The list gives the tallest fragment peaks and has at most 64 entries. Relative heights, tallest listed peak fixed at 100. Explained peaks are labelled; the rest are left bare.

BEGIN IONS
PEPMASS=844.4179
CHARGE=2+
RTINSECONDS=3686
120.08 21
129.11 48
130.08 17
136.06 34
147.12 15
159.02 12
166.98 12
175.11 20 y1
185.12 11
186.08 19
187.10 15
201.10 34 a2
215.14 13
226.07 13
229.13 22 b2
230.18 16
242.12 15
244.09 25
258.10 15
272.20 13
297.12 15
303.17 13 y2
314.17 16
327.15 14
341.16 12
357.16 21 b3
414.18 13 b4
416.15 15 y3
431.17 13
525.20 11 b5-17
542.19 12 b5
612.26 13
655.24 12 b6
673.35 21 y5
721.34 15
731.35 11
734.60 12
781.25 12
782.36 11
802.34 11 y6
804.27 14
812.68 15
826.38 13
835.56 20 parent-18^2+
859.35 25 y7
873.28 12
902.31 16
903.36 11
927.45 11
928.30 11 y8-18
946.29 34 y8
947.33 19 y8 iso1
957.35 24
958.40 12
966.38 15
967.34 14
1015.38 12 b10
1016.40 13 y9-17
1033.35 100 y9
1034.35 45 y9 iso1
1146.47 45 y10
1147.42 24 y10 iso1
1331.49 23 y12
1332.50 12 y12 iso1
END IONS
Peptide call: DLQGQISSGEQELQR
Chance of being right: 99%
Alternatives: none found
Modified residues: none | Precursor mass error: +2.3 ppm | Matched intensity: 49% | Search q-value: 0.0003 | Source protein: Uncharacterized protein (A0A913YCJ2) | Stretches of unproven order: D1-L2, Q11-E12

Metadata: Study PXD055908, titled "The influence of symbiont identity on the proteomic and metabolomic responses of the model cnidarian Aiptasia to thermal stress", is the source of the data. The sample under study is from Exaiptasia diaphana. Recorded for this sample: material: host tissue fraction (symbionts removed). Digestion was done with trypsin. Fragmentation: HCD; instrument: Orbitrap Fusion Lumos. Expect fragment mass errors of up to 0.5 m/z.